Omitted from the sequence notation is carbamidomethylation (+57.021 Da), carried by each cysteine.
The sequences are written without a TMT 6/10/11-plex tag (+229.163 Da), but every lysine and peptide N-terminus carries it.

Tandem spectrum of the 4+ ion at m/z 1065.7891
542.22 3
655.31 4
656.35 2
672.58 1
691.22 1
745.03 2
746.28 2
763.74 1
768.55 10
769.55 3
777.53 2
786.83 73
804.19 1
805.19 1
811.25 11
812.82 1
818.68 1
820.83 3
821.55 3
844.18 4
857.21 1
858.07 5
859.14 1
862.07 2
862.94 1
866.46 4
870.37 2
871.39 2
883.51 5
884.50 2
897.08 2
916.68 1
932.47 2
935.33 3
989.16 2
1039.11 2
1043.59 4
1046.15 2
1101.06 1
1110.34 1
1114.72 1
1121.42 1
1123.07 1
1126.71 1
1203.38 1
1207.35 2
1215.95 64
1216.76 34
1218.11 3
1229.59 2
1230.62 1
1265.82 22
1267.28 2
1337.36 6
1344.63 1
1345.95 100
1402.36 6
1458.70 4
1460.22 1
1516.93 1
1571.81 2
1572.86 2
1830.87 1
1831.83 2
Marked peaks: y11^2+ at 745.03, y19^2+ at 1215.95, y19^3+ at 811.25, b3 +AQI at 542.22, b4 +L at 655.31, b5 +L at 768.55, b6 +D at 883.51, b9 +CGE at 1229.59, b12^2+ +DNI at 786.83, b4 isotope at 656.35, b5 isotope at 769.55, b6 isotope at 884.50, b9 isotope at 1230.62
Match: AQILLDCGEDNICVPDLQLEVFGEQNHVYLGDK 99%
Modified residues: only the fixed ones | Calculated mass: 4259.1284 Da | Mass error: -0.3 ppm | Intensity explained: 42% | Bond coverage: 8 of 32 | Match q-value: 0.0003

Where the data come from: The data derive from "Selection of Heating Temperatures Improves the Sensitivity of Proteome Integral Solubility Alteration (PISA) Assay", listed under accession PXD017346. Biological source: Homo sapiens. The study evaluates how the choice of heating temperatures affects the sensitivity of the proteome integral solubility alteration (PISA) thermal shift assay. Human cell line lysate was treated with a ligand (here 10 mM NAD) or control, heated at selected temperatures (52 and 54 °C), and the soluble fractions were compared by TMT-based quantitative proteomics. Sample details: material: cell line lysate. Cleavage enzyme: trypsin. MS2 spectra: CID, acquired on Orbitrap Fusion. Fragment masses are of low resolution, good to about 0.5 m/z.